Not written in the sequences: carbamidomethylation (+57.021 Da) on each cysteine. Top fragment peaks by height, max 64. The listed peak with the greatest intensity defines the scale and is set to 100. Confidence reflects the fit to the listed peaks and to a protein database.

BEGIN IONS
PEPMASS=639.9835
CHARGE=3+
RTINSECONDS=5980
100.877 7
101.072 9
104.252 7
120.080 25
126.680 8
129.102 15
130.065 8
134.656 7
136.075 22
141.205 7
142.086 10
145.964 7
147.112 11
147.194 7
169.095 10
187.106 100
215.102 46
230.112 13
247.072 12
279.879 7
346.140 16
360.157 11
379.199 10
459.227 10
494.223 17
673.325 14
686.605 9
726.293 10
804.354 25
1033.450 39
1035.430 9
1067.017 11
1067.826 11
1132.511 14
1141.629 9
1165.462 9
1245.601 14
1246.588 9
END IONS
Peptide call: DVLDMVLVTQYFDTMK
Posterior probability: 0.90
Competing matches: nothing close
Molecular formula: C86H136N18O27S2; Theoretical neutral mass: 1916.9264 Da; Mass error: +1.2 ppm; Intensity explained: 72%; Bond coverage: 8 of 15; Source protein: Band 7 domain-containing protein (AXG93_2931s1000, A0A176VVM3); Location: 224-239; Neutral mass: 1916.929 Da; Order not fixed by the main ion series: D1-V2, L3-V6, T9-Q10, Y11-F12, T14-M15
Fragment annotation:
m/z 147.11: y1
m/z 379.20: y3
m/z 494.22: y4
m/z 804.35: y6
m/z 1033.45: y8
m/z 1132.51: y9
m/z 1245.60: y10
m/z 215.10: b2
m/z 673.33: b6
m/z 129.10: y1-H2O
m/z 187.11: a2
m/z 230.11: internal-TQ
m/z 247.07: internal-DM
m/z 346.14: internal-DMV
m/z 360.16: internal-LDM
m/z 459.23: internal-VLDM
m/z 101.07: imm. Q
m/z 120.08: imm. F
m/z 136.08: imm. Y

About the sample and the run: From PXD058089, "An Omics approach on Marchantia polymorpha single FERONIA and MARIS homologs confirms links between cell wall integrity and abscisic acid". The biological source of the sample is Marchantia polymorpha. Sample conditions: run type: fraction series; material: thallus with rhizoids; pooled conditions: Tak-1, Tak-2, Mpfer-1, Mpmri-1; extract: strong cation exchange fractionation; fraction: SCX fraction 7. Enzyme: trypsin. Spectra were acquired by HCD fragmentation; the instrument was Q Exactive Plus.